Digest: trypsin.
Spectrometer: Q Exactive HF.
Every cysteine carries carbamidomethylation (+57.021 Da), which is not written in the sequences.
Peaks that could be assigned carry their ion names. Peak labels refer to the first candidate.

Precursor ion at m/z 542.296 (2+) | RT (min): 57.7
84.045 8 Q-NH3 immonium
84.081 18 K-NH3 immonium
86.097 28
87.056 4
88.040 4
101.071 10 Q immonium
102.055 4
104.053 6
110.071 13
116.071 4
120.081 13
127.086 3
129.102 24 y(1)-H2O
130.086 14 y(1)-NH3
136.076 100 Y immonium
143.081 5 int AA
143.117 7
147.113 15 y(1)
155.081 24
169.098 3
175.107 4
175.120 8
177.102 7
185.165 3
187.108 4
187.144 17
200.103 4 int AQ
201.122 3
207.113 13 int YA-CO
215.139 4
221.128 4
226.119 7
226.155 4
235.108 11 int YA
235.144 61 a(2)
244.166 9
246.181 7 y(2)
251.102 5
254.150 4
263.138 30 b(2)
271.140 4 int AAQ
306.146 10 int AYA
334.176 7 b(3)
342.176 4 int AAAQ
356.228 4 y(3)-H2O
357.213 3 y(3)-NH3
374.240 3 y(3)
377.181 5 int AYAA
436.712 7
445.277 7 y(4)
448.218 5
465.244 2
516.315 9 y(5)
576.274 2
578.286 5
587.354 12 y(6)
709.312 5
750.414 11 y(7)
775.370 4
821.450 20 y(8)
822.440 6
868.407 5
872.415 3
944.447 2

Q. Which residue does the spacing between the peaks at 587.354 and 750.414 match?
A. A difference of 163.060 is observed; it matches tyrosine (Y), residue mass 163.063.

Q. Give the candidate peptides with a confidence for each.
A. VYAYAAAQVK, 99%

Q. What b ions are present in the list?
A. b2 and b3.

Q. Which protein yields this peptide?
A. Xylose isomerase (LOC100804624, I1MSU1), residues 206 to 215.